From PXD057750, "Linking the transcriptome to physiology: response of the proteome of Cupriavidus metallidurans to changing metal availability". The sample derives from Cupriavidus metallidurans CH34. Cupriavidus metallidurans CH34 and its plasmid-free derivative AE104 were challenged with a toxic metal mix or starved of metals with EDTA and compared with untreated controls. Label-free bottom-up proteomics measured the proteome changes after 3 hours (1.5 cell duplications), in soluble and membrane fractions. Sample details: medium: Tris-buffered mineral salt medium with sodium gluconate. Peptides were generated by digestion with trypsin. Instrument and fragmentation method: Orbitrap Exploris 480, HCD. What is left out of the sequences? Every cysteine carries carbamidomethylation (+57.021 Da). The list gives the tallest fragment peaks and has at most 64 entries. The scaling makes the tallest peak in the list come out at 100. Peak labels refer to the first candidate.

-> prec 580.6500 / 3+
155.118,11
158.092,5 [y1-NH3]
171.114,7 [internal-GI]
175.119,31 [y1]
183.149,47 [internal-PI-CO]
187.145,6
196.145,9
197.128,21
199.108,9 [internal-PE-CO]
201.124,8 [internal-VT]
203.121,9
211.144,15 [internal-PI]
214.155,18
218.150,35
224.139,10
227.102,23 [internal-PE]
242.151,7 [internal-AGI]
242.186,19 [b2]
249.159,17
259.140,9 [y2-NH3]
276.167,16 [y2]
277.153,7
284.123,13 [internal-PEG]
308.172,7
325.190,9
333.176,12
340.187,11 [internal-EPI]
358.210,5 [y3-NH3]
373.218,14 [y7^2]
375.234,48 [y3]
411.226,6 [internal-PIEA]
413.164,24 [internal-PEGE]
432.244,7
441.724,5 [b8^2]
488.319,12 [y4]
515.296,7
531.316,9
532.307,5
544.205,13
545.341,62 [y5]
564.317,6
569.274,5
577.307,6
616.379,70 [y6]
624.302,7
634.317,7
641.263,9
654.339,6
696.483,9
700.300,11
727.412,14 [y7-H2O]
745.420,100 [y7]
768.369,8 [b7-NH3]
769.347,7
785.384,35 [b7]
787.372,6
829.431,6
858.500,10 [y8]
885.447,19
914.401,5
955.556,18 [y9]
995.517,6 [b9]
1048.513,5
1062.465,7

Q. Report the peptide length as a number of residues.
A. 16 residues long.

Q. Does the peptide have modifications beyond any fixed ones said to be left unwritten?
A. None.

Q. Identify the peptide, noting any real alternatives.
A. LKMPEGEPIEAGIVTR (99%)